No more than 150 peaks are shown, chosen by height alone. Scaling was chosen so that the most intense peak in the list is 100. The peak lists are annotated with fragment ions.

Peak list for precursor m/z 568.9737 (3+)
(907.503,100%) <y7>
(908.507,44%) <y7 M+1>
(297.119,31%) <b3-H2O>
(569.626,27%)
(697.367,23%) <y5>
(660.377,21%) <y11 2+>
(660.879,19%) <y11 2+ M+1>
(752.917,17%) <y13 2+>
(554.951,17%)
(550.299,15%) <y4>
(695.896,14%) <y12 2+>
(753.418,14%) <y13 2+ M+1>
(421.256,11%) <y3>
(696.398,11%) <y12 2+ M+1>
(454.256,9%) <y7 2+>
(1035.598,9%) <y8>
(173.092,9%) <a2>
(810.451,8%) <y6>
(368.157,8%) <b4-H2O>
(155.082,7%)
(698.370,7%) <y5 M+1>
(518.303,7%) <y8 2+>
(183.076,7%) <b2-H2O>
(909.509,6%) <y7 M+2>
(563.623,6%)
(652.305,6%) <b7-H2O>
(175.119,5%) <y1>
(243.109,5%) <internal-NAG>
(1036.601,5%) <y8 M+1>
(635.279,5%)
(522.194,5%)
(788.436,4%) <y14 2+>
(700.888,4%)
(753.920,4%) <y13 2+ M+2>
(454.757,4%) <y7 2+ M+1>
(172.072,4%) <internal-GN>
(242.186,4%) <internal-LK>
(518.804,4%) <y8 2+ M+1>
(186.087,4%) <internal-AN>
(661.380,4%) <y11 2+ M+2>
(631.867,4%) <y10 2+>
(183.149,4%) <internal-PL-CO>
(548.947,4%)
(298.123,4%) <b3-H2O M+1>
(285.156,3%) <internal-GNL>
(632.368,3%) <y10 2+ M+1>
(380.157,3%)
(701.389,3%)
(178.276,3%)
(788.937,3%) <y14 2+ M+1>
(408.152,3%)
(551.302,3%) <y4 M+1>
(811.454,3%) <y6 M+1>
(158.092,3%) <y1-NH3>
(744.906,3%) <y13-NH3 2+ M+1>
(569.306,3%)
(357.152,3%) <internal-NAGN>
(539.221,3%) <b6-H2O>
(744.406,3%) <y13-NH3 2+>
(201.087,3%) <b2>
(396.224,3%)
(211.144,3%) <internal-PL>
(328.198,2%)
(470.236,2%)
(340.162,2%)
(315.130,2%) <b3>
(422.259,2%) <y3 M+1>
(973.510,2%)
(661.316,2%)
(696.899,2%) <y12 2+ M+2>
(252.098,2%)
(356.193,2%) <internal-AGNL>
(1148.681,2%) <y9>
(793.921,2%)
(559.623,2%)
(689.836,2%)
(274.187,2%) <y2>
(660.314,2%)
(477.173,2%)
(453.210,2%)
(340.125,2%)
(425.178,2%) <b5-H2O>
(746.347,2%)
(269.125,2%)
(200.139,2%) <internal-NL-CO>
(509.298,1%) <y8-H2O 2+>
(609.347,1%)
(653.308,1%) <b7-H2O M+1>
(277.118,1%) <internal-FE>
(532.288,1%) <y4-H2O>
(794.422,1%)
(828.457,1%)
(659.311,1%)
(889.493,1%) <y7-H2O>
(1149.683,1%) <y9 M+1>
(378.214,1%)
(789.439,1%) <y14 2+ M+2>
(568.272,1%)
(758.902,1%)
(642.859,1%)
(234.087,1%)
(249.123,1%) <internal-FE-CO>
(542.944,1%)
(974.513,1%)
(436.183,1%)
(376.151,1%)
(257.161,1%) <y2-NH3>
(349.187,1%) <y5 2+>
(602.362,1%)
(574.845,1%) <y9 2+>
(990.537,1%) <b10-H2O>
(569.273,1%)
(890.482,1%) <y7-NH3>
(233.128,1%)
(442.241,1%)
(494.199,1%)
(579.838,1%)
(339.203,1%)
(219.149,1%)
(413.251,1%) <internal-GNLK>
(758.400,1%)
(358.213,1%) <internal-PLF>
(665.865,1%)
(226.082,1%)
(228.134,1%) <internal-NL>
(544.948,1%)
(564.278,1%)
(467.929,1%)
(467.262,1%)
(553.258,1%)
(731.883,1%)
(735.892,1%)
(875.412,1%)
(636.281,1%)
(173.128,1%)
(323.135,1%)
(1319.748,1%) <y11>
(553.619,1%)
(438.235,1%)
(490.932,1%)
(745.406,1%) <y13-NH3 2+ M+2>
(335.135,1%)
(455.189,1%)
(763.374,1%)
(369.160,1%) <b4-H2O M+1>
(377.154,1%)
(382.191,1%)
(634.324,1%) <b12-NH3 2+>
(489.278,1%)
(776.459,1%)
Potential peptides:
1. EANAGNLKPLFEFVR, high, 99%
Molecular formula: C78H121N21O22; Error: -0.1 ppm; Explained intensity: 76%; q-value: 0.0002; Order taken from the database: none

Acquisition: The protease here was trypsin. Spectrometer: Orbitrap Fusion Lumos.